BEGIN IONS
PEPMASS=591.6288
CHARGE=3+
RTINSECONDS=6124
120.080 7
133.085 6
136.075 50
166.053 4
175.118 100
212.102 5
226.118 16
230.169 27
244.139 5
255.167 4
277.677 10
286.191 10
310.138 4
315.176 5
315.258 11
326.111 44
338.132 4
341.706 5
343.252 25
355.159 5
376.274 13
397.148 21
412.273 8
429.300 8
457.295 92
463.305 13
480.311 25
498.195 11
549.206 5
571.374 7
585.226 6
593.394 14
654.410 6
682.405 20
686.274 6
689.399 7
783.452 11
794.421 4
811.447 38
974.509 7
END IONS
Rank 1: [TMT6plex]-LNPQEYLTSTAC[Trioxidation]R
Est. probability: 0.90
Modified residues: a TMT 6/10/11-plex tag on the N-terminus and trioxidation on C12
Formula: C71[13C]4H122N19[15N]O27S
Theoretical neutral mass: 1771.8614 Da
Share of listed intensity explained: 77%
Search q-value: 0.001
Measured neutral mass: 1771.865 Da
Order not fixed by the main ion series: P3-Q4
Peak identities:
y1: 175.12
b2: 457.30
immonium Y: 136.08
y2: 326.11
b5: 811.45
whole tag: 230.17
b1: 343.25
y3: 397.15
b4: 682.41
internal PQ: 226.12
y4: 498.20
a1: 315.26
a5: 783.45
a2: 429.30
b6: 974.51
y5: 585.23
y6: 686.27
a4: 654.41
internal PQE: 355.16
internal NP: 212.10
b5-NH3: 794.42

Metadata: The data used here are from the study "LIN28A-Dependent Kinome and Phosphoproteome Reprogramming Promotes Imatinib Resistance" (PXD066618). Sample origin: Homo sapiens. Sample conditions: material: cells; medium: IMDM with GlutaMAX and 10% fetal bovine serum; extract: pSer/pThr phosphopeptides (Ti4+-IMAC). Cleavage enzyme: trypsin. MS2 spectra: HCD, acquired on Q Exactive Plus.